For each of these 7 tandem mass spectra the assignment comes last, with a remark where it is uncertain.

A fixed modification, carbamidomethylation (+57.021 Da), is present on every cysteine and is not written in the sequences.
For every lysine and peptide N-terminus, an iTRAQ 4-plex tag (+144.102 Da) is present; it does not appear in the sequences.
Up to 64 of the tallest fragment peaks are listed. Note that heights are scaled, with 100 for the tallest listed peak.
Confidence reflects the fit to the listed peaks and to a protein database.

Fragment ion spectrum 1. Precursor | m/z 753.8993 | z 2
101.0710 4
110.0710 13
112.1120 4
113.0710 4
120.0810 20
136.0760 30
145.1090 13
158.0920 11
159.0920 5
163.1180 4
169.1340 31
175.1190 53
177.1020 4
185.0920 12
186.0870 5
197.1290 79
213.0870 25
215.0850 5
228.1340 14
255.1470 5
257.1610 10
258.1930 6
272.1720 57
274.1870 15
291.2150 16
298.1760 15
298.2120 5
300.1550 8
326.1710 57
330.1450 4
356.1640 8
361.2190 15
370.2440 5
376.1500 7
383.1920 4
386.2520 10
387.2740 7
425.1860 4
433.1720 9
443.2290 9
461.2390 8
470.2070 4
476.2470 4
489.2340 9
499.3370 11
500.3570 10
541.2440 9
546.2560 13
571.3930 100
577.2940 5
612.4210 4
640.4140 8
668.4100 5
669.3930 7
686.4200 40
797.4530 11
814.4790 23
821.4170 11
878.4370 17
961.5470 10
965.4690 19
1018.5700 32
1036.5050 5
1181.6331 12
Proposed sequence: IQLLFCAEDPR via the M+1 peak
ID confidence: 99%
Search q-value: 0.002
Species: Mus musculus
Peak labels: 272.1720 = y2+, 175.1190 = y1+, 120.0810 = immonium F, 145.1090 = tag ion, 499.3370 = b3+, 158.0920 = y1-NH3+, 386.2520 = b2+, 258.1930 = b1+, 255.1470 = y2-NH3+, 612.4210 = b4+, 101.0710 = immonium Q

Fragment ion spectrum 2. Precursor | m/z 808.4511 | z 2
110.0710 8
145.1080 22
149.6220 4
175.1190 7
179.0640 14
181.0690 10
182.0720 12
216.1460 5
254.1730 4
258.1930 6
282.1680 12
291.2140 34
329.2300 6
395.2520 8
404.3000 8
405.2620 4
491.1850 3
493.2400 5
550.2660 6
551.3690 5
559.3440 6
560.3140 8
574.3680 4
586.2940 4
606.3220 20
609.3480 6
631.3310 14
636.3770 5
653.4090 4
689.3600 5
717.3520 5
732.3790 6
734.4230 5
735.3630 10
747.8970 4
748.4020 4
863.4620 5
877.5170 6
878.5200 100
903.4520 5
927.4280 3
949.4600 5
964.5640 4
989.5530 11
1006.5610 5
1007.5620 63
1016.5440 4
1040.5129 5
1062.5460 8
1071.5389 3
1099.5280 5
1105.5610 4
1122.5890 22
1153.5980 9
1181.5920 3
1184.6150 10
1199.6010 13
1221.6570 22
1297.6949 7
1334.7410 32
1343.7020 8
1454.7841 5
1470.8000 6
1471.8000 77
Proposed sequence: HLVDEPQNLIK with a sodium ion in place of a proton (+21.982 Da) (unlocalised)
ID confidence: 90%
Species: Bos taurus
Peak labels: 1007.5620 = y7+, 291.2140 = y1+, 1334.7410 = y10+, 1122.5890 = y8+, 1221.6570 = y9+, 145.1080 = tag ion, 282.1680 = b1+, 989.5530 = y7-H2O+, 110.0710 = immonium H, 404.3000 = y2+, 395.2520 = b2+, 609.3480 = b4+, 550.2660 = b8++, 493.2400 = b7++, 1099.5280 = b8+, 1105.5610 = y8-NH3+, 254.1730 = a1+, 491.1850 = internal E[Cation:Na]PQN

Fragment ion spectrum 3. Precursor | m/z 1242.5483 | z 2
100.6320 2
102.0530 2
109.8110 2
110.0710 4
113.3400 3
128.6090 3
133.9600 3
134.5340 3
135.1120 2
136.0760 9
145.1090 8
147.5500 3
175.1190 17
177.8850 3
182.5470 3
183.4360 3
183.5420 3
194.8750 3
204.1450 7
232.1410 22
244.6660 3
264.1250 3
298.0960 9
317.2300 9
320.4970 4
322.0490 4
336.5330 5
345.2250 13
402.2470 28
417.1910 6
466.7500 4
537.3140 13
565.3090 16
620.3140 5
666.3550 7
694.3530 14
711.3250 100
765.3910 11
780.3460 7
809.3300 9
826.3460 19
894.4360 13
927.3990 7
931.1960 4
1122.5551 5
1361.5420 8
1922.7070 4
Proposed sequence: SIGYEAELDHCHTN[Deamidated]GGYCVR via the M+1 peak
ID confidence: 90%
Species: Mus musculus
Peak labels: 711.3250 = y6+, 402.2470 = b3+, 232.1410 = b1+, 826.3460 = y7+, 175.1190 = y1+, 565.3090 = b4+, 694.3530 = b5+, 345.2250 = b2+, 537.3140 = a4+, 894.4360 = b7+, 765.3910 = b6+, 809.3300 = y7-NH3+, 317.2300 = a2+, 136.0760 = immonium Y, 298.0960 = internal HC, 145.1090 = tag ion, 1361.5420 = y11+, 204.1450 = a1+, 666.3550 = a5+, 927.3990 = y8+, 417.1910 = y3-NH3+, 1122.5551 = b9+, 110.0710 = immonium H

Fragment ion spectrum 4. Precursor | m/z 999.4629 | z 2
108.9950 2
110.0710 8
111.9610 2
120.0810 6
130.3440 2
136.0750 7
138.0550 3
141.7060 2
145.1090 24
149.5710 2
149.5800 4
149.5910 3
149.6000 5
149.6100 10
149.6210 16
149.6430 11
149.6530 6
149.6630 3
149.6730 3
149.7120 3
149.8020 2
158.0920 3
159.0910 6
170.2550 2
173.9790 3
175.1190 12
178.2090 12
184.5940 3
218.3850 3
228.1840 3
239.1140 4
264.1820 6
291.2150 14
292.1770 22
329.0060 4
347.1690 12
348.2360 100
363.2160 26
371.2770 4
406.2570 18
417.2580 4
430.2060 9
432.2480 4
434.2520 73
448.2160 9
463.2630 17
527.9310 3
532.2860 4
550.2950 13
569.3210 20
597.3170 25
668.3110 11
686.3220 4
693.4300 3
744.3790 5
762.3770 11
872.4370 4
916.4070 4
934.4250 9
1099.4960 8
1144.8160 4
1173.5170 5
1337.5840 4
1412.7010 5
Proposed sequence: FAAYFQQGDM[Oxidation]ESN[Deamidated]GK
ID confidence: 90%
Species: Mus musculus
Peak labels: 348.2360 = y2+, 434.2520 = b3+, 363.2160 = b2+, 597.3170 = b4+, 145.1090 = tag ion, 292.1770 = b1+, 569.3210 = a4+, 406.2570 = a3+, 463.2630 = y3+, 291.2150 = y1+, 550.2950 = y4+, 762.3770 = y6-CH4SO+, 934.4250 = y8-CH4SO+, 136.0750 = immonium Y, 264.1820 = a1+, 120.0810 = immonium F, 744.3790 = b5+, 532.2860 = y4-H2O+, 872.4370 = b6+

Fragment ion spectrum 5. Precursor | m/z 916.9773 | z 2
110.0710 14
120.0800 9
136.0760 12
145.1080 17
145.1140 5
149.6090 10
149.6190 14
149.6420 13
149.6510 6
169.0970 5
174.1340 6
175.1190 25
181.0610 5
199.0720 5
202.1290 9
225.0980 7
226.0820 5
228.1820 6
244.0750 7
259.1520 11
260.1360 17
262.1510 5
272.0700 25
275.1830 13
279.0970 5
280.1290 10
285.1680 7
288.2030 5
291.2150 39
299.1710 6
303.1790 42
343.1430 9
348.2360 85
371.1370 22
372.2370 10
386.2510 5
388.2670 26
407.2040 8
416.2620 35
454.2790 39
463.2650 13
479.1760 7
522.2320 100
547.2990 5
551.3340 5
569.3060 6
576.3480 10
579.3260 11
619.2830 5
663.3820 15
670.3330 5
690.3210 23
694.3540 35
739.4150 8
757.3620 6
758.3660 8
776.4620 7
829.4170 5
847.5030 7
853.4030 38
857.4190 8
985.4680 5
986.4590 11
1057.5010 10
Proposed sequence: GTIYDYEALSLN[Deamidated]GK
ID confidence: 99%
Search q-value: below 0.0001
Species: Mus musculus
Peak labels: 348.2360 = y2+, 303.1790 = b2+, 291.2150 = y1+, 694.3540 = b5+, 416.2620 = b3+, 388.2670 = a3+, 145.1080 = tag ion, 663.3820 = y5+, 275.1830 = a2+, 463.2650 = y3+, 136.0760 = immonium Y, 579.3260 = b4+, 986.4590 = b7+, 1057.5010 = b8+, 576.3480 = y4+, 202.1290 = b1+, 857.4190 = b6+, 479.1760 = internal DYEA, 847.5030 = y7+, 285.1680 = b2-H2O+, 776.4620 = y6+, 174.1340 = a1+, 279.0970 = internal YD, 829.4170 = a6+, 551.3340 = a4+

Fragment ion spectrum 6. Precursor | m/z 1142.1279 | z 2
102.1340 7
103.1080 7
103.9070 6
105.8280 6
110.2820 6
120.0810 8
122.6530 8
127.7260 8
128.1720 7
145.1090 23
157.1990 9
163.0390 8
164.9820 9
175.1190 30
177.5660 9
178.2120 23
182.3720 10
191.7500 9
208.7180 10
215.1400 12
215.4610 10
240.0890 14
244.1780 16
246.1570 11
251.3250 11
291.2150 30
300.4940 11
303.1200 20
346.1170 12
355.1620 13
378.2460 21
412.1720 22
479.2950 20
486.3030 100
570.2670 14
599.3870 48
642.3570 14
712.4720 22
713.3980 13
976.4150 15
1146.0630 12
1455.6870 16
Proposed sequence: VLELIVN[Deamidated]GISINCAYTSK
ID confidence: 70%
Not ruled out: VLELIVNGISIN[Deamidated]CAYTSK 20%
Species: Mus musculus
Peak labels (first sequence): 486.3030 = b3+, 599.3870 = b4+, 291.2150 = y1+, 145.1090 = tag ion, 712.4720 = b5+, 378.2460 = y2+, 479.2950 = y3+, 244.1780 = b1+, 1455.6870 = y12-NH3+, 642.3570 = y4+, 713.3980 = y5+, 346.1170 = internal NCA

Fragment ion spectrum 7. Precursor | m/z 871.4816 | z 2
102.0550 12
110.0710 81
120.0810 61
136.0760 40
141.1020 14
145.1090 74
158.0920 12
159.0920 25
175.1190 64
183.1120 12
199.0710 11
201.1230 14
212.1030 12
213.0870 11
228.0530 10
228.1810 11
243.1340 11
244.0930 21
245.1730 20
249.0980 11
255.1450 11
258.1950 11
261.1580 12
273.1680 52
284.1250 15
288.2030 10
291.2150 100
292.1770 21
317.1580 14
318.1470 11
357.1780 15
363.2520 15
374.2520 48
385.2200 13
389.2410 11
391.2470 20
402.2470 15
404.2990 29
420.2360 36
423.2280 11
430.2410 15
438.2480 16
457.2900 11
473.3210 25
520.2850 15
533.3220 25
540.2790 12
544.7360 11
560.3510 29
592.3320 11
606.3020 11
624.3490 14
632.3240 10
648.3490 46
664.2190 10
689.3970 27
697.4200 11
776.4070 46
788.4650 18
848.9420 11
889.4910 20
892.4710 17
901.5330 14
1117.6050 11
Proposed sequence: QFIDQLVESVM[Oxidation]K via the M+1 peak
ID confidence: 99%
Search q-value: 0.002
Peak labels: 291.2150 = y1+, 145.1090 = tag ion, 120.0810 = immonium F, 273.1680 = b1+, 374.2520 = y2-CH4SO+, 648.3490 = b4+, 776.4070 = b5+, 420.2360 = b2+, 560.3510 = y4-CH4SO+, 689.3970 = y5-CH4SO+, 533.3220 = b3+, 473.3210 = y3-CH4SO+, 245.1730 = a1+, 889.4910 = b6+, 788.4650 = y6-CH4SO+, 438.2480 = y2+, 357.1780 = internal IDQ, 624.3490 = y4+, 102.0550 = immonium E, 1117.6050 = b8+

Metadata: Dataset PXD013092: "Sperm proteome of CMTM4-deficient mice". The sample material stems from Mus musculus. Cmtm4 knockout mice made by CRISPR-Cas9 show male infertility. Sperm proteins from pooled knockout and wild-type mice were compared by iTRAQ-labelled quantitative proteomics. The sample: material: sperm; itraq mix: Cmtm4 knockout and wild type. The sample was digested using trypsin. Instrument for these spectra: Q Exactive.